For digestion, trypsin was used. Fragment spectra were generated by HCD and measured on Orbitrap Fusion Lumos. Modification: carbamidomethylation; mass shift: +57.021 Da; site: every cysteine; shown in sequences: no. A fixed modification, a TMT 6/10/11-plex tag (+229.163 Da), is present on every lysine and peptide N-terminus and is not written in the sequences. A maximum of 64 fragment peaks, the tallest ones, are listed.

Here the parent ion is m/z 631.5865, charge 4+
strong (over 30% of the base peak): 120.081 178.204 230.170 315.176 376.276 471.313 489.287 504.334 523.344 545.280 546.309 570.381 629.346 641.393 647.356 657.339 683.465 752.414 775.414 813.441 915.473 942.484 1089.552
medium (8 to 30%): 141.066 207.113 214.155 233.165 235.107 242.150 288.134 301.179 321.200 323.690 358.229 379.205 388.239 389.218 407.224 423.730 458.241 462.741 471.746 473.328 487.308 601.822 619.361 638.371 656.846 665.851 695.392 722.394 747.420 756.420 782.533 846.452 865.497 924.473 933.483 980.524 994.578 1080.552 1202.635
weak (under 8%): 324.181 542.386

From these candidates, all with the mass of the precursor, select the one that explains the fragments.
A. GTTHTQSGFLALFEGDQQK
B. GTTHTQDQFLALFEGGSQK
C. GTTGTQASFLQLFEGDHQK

The peptide is GTTGTQASFLQLFEGDHQK (C). Matched ions (b and y): 11 for A, 4 for B and 23 for C.

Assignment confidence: 0.99
Fragment matches: 376.276 (y1), 504.334 (y2), 641.393 (y3), 321.200 (y3^2), 756.420 (y4), 813.441 (y5), 407.224 (y5^2), 942.484 (y6), 471.746 (y6^2), 1089.552 (y7), 545.280 (y7^2), 1202.635 (y8), 601.822 (y8^2), 665.851 (y9^2), 722.394 (y10^2), 388.239 (b2), 489.287 (b3), 546.309 (b4), 647.356 (b5), 775.414 (b6), 846.452 (b7), 933.483 (b8), 1080.552 (b9), 487.308 (y2-NH3), 924.473 (y6-H2O), 462.741 (y6-H2O^2), 656.846 (y9-H2O^2), 657.339 (y9-NH3^2), 629.346 (b5-H2O), 915.473 (b8-H2O), 619.361 (a5), 747.420 (a6), 207.113 (SF-CO internal), 214.155 (LQ-CO internal), 235.107 (SF internal), 242.150 (LQ internal), 389.218 (FLQ internal), 120.081 (imm. F), 230.170 (intact tag)